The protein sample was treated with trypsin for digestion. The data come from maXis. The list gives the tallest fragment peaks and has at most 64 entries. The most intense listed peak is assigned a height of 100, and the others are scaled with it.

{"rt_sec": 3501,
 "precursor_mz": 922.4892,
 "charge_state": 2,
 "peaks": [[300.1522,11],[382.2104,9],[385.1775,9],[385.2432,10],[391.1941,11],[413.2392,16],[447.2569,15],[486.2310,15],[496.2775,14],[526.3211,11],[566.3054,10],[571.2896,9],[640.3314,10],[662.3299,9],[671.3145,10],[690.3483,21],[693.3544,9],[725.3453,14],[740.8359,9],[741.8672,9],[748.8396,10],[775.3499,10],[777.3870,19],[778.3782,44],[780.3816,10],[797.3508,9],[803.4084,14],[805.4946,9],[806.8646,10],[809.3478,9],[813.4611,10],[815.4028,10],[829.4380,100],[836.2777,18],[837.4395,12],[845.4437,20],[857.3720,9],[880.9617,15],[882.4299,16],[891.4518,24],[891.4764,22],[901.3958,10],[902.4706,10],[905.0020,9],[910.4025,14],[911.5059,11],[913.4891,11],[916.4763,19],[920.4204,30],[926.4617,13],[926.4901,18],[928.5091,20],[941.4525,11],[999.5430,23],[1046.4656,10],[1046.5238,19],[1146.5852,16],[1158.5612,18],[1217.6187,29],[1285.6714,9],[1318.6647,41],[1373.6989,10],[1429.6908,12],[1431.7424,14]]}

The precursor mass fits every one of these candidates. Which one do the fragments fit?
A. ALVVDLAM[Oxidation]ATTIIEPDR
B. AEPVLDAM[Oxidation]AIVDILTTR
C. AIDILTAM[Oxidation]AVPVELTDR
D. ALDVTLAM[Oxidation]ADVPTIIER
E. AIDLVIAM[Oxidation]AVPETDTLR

C, peptide AIDILTAM[Oxidation]AVPVELTDR.

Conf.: firm, 99%
Assigned peaks: y3 +TDR at 391.1941 | y7 at 829.4380 | y8 +V at 928.5091 | y9 +A at 999.5430 | y10 +M[Oxidation] at 1146.5852 | y11 +A at 1217.6187 | y12 +T at 1318.6647 | y13 +L at 1431.7424 | b3 +AID at 300.1522 | b4 +I at 413.2392 | b5 +L at 526.3211 | b8 +TAM[Oxidation] at 845.4437 | b9 +A at 916.4763 | a4 at 385.2432 | precursor-H2O 2+ at 913.4891